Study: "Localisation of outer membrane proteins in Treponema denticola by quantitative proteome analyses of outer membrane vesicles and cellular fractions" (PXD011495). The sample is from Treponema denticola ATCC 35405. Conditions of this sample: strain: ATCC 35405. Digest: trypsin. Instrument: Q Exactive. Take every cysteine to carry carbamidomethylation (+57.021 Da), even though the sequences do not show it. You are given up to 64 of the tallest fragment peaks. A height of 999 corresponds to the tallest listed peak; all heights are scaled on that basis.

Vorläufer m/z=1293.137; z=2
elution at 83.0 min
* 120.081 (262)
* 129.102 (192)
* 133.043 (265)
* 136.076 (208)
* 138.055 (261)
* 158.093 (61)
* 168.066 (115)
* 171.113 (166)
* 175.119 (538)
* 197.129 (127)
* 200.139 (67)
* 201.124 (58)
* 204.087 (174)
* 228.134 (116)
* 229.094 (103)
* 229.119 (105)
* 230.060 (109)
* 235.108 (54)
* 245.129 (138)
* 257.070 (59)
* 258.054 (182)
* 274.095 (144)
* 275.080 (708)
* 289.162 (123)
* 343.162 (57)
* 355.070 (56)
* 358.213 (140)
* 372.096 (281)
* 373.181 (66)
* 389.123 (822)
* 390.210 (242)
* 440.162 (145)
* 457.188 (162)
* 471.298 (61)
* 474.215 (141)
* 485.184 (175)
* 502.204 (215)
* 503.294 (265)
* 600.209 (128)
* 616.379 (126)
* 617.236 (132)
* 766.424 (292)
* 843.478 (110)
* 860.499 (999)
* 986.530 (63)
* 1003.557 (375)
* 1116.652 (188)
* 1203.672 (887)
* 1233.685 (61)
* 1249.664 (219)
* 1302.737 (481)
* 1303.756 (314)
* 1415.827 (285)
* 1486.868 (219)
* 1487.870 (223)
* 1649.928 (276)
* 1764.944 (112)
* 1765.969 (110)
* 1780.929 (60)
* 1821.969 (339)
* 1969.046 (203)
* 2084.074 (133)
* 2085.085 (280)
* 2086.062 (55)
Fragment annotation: {"y1": 175.119, "y2": 289.162, "y3": 390.210, "y4": 503.294, "y5": 616.379, "y7": 860.499, "y8": 1003.557, "y9": 1116.652, "y10": 1203.672, "y11": 1302.737, "y12": 1415.827, "y13": 1486.868, "y14": 1649.928, "y15": 1764.944, "y16": 1821.969, "y17": 1969.046, "y18": 2084.074, "b2": 275.080, "b3": 389.123, "b4": 502.204, "b5": 617.236, "y1-NH3": 158.093, "y3-NH3": 373.181, "y7-NH3": 843.478, "y8-NH3": 986.530, "b2-H2O": 257.070, "b2-NH3": 258.054, "b3-NH3": 372.096, "b4-NH3": 485.184, "b5-NH3": 600.209, "a1": 133.043, "a4": 474.215, "int NI-CO": 200.139, "int SL": 201.124, "int NI": 228.134, "int NN": 229.094, "int ID": 229.119, "int YA": 235.108, "int PF": 245.129, "int NID": 343.162, "int PFL": 358.213, "int PFLL": 471.298, "immonium F": 120.081, "immonium Y": 136.076, "y13 isotope": 1487.870, "y18 isotope": 2085.085}
Sequence: CNNIDFGDYALVSLE(me)PFLLTNR
Confidence: fairly high
Molecular formula: C116H177N29O36S
Calculated monoisotopic mass: 2584.2632 Da
Stretches of unproven order: C1-N2, P16-F17